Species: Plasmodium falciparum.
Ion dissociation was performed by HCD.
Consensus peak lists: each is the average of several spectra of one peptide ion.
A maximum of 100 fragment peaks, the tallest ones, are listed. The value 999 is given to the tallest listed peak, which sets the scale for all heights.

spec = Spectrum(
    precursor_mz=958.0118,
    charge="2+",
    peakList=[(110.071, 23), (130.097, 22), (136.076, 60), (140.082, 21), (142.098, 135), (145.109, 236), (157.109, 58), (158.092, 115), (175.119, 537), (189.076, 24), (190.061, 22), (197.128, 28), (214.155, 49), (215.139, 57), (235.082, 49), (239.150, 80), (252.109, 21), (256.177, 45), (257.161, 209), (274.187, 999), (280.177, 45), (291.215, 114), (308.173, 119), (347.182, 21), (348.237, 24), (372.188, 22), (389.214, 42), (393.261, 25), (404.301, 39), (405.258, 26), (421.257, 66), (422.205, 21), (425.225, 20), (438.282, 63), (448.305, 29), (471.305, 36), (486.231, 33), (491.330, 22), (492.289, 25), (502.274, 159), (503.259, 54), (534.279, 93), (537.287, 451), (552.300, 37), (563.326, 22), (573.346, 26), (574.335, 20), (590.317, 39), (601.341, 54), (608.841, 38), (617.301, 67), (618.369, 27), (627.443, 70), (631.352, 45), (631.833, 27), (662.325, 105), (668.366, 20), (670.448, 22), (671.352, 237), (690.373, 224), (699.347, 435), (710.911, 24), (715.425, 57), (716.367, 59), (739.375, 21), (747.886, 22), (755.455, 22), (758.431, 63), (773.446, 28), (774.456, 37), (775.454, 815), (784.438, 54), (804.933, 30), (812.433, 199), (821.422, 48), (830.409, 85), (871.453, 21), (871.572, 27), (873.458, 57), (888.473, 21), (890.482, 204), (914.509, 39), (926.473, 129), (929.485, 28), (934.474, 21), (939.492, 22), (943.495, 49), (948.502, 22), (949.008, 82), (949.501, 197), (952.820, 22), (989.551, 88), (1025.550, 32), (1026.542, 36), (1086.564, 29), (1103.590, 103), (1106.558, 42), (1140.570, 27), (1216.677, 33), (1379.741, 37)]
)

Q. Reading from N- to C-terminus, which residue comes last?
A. R, arginine.

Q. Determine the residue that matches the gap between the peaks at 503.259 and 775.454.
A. Observed 272.195, residue mass 272.197, matched to lysine (K) with an iTRAQ 4-plex tag.

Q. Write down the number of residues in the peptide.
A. It contains 13 residues.

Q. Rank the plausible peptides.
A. (+144.10)-YLDYLNVDK(+144.10)NDVR 0.99

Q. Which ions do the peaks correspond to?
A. y2 (274.187), y5 (775.454), y1 (175.119), b4 (699.347), a4 (671.352), whole tag (145.109), y10++ (690.373), y2-NH3 (257.161), y6 (890.482), b5 (812.433), prec-NH3++ (949.501), DK(+144.10)N internal (502.274), b6 (926.473), b1 (308.173), y1-NH3 (158.092), y8 (1103.590), y7 (989.551), prec-H2O++ (949.008), DK(+144.10)ND internal (617.301), b2 (421.257), y5-NH3 (758.431), immonium Y (136.076), y1-H2O (157.109), y6-NH3 (873.458), y4 (503.259), NVDK(+144.10) internal (601.341), a5 (784.438), b11++ (821.422), y2-H2O (256.177), a1 (280.177), y3 (389.214), y9++ (608.841), y8++ (552.300), y10 (1379.741), b7 isotope (1026.542), y9 (1216.677), y4-NH3 (486.231), b7 (1025.550), y8-NH3 (1086.564), b8 (1140.570), a2 (393.261), y11++ (747.886), y3-NH3 (372.188), y11-NH3++ (739.375)

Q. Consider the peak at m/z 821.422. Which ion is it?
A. The peak at m/z 821.422 is the ion b11++, which here means the first 11 residues (YLDYLNVDKND), charge 2+.

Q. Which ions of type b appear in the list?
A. b1, b2, b4, b5, b6, b7, b8 and b11.

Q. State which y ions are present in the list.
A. y1, y2, y3, y4, y5, y6, y7, y8, y9, y10 and y11.